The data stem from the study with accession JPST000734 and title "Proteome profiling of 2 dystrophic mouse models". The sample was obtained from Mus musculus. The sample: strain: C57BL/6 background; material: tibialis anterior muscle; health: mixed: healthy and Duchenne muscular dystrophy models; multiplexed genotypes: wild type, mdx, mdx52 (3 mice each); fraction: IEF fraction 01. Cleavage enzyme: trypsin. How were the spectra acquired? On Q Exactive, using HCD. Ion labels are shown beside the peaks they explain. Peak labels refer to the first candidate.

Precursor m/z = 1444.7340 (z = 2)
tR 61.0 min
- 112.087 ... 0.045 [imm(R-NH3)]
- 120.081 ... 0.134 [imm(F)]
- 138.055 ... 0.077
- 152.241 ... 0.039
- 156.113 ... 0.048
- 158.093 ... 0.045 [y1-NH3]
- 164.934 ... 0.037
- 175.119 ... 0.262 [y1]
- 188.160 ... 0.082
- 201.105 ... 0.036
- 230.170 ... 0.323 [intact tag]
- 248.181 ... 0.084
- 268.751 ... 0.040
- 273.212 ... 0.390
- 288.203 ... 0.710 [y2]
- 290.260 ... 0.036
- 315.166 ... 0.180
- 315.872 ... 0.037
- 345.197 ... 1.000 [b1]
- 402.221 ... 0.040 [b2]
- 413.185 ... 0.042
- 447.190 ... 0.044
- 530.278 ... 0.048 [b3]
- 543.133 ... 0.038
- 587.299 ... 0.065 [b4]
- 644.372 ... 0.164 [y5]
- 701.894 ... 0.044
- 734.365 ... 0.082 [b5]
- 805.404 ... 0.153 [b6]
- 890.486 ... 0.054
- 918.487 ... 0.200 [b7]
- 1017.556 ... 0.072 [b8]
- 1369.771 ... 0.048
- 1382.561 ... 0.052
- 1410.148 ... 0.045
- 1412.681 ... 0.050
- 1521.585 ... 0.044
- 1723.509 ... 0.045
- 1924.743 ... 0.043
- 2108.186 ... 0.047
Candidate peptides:
  [TMT6plex]-N[Deamidated]GQGFALVYSITAQSTFNDLQDLR | 0.90
Modified residues: a TMT 6/10/11-plex tag on the N-terminus and deamidation on N1
Chemical formula: C125[13C]4H199N32[15N]O42
Bonds covered: 11 of 23
Measured neutral mass: 2887.453 Da
Stretches of unproven order: Y9-D19, L20-D22